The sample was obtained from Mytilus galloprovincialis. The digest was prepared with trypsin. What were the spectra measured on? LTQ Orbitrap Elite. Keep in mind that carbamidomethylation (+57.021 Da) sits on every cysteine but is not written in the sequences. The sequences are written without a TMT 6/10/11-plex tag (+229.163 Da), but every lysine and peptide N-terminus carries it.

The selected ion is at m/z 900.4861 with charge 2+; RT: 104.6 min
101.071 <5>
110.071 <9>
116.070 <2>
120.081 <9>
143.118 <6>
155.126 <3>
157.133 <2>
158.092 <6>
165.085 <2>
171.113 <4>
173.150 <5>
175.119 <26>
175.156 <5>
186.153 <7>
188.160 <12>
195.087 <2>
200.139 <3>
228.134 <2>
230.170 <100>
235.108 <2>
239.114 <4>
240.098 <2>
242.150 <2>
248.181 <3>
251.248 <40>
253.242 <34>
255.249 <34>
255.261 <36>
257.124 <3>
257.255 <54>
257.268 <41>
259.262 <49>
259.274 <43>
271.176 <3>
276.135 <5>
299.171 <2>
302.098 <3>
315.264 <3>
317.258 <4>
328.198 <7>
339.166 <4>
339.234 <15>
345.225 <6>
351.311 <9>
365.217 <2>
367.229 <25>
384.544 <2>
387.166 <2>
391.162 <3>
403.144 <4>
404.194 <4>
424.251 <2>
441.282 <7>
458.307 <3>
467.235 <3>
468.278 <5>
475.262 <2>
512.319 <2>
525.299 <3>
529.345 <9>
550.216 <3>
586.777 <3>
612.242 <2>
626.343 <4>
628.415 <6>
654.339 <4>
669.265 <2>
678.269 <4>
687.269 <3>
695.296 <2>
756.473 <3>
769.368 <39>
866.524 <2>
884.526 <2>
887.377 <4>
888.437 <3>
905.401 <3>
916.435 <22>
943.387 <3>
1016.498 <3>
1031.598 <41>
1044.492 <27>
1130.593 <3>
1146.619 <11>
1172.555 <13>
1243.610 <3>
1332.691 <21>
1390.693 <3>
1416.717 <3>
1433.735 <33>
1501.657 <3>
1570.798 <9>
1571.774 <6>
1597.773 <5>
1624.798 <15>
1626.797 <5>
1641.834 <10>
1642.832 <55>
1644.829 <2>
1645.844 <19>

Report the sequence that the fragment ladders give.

For the precursor at m/z 900.4861 in charge state 2+, the neutral mass is 1798.958 Da.

y series, C-terminal residue first, counted from water plus a proton (19.018):
y1 175.119: +156.101 = R
y3 345.225: +170.106 = perhaps A + V, or G + L/I (order unknown)
y4 458.307: +113.082 = L/I
y5 529.345: +71.038 = A
y6 628.415: +99.070 = V
y7 756.473: +128.058 = Q
y8 884.526: +128.053 = Q
y9 1031.598: +147.072 = F
y10 1146.619: +115.021 = D
y(n) 1332.691: +186.072 = perhaps W, or A + D, or E + G (order unknown)
y(n) 1433.735: +101.044 = T
Gap between the last y ion and the whole peptide (MH+): 366.23 = H with the terminal +229.16

b ladder from the N-terminus, baseline proton = 1.007:
b1 367.229: +366.222 = H with the terminal +229.16
b2 468.278: +101.049 = T
b3 525.299: +57.021 = G
b4 654.339: +129.040 = E
b5 769.368: +115.029 = D
b6 916.435: +147.067 = F
b7 1044.492: +128.057 = Q
b8 1172.555: +128.063 = Q

Putting the steps together: HTGEDFQQVAL<170.106>R. This is not a full sequence. Each L may be isoleucine.

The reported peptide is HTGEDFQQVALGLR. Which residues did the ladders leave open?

170.106 Da is GL, whose residues add up to 170.106.
Peptide mass: 1798.953 Da (calculated).

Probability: 99%
Peak labels: 101.071 = Imm-Q, 110.071 = Imm-H, 120.081 = Imm-F, 158.092 = y1-17, 175.119 = y1, 230.170 = cleaved tag, 242.150 = ALG internal, 271.176 = y2-17, 299.171 = QVA internal, 302.098 = GED internal, 328.198 = y3-17, 339.234 = a1, 345.225 = y3, 367.229 = b1, 391.162 = DFQ internal, 403.144 = TGED internal, 404.194 = FQQ internal, 441.282 = y4-17, 458.307 = y4, 468.278 = b2, 512.319 = y5-17, 525.299 = b3, 529.345 = y5, 586.777 = b8(2+), 626.343 = a4, 628.415 = y6, 654.339 = b4, 756.473 = y7, 769.368 = b5, 884.526 = y8, 888.437 = a6, 916.435 = b6, 1016.498 = a7, 1031.598 = y9, 1044.492 = b7, 1146.619 = y10, 1172.555 = b8, 1332.691 = y12, 1416.717 = y13-17, 1433.735 = y13